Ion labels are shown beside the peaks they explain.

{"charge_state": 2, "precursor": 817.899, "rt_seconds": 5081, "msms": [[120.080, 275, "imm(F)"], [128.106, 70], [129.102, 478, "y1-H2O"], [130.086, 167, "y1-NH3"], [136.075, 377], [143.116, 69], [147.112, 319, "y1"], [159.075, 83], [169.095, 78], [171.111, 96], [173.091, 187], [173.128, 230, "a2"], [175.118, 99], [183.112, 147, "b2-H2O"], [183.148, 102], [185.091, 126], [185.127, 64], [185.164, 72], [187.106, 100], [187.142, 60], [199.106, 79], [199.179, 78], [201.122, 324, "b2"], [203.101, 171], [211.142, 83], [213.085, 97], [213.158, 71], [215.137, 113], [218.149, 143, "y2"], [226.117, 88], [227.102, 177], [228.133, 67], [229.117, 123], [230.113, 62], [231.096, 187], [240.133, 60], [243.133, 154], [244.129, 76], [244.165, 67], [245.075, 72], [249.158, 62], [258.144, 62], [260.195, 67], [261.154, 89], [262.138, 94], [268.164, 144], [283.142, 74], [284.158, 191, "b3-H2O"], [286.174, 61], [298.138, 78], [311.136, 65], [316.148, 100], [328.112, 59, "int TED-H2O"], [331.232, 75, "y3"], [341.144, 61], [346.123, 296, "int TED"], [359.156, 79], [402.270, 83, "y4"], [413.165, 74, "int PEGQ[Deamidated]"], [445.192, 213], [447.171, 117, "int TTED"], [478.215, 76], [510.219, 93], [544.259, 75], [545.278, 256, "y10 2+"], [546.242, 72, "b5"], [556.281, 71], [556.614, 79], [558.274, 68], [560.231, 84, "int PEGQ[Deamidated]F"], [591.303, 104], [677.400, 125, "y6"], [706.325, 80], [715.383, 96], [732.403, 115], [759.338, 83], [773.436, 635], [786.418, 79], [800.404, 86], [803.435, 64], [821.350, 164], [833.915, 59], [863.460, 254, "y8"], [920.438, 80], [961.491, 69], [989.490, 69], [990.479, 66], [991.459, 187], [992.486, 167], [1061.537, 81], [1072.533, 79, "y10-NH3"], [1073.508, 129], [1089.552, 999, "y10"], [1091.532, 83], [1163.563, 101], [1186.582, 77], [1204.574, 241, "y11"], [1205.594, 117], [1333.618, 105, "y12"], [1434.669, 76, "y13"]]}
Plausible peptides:
1. VTTEDPEGQ[Deamidated]FQALAK - good, 95%
Modifications: deamidation on Q9; Elemental formula: C71H111N17O27; Calculated mass: 1633.7835 Da; Intensity explained: 40%; Bonds covered: 10 of 14; Precursor neutral mass: 1633.783 Da; Stretches of unproven order: V1-T2, P6-E7, G8-Q9, F10-Q11

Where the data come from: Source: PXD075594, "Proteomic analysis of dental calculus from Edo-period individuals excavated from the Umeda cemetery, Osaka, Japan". Sample details: organism: Homo sapiens; material: dental calculus (archaeological). The protease used was trypsin. Acquisition: HCD on Q Exactive Plus.